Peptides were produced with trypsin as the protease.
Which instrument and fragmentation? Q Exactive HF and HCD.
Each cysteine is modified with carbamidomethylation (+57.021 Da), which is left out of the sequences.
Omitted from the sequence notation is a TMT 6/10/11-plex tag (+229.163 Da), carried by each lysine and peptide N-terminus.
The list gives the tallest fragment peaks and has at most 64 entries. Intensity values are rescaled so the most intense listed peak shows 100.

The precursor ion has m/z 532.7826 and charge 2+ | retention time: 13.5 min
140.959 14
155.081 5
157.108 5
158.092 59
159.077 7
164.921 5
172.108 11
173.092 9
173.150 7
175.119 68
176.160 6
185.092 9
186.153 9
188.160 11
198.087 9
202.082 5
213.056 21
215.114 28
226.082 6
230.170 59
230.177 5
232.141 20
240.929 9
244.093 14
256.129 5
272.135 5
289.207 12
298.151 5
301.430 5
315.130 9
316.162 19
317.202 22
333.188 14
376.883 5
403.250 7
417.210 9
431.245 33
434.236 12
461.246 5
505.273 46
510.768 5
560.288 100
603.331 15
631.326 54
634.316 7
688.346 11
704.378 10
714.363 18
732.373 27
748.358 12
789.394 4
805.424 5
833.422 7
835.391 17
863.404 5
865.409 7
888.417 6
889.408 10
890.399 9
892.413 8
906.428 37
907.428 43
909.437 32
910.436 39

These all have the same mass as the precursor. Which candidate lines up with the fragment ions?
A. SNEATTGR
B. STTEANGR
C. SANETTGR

A
Matching b and y ions: 13 for A, 5 for B and 9 for C.

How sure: 0.99
Explained peaks: 155.081 [int(AT-H2O)] | 157.108 [y1-H2O] | 158.092 [y1-NH3] | 159.077 [int(TG)] | 173.092 [int(AT)] | 175.119 [y1] | 215.114 [y2-NH3] | 226.082 [int(NE-H2O)] | 230.170 [cleaved tag] | 232.141 [y2] | 244.093 [int(NE)] | 289.207 [a1] | 315.130 [int(NEA)] | 316.162 [y3-NH3] | 317.202 [b1] | 333.188 [y3] | 403.250 [a2] | 417.210 [y4-NH3] | 431.245 [b2] | 434.236 [y4] | 505.273 [y5] | 560.288 [b3] | 603.331 [a4] | 631.326 [b4] | 634.316 [y6] | 704.378 [a5] | 714.363 [b5-H2O] | 732.373 [b5] | 748.358 [y7] | 805.424 [a6] | 833.422 [b6]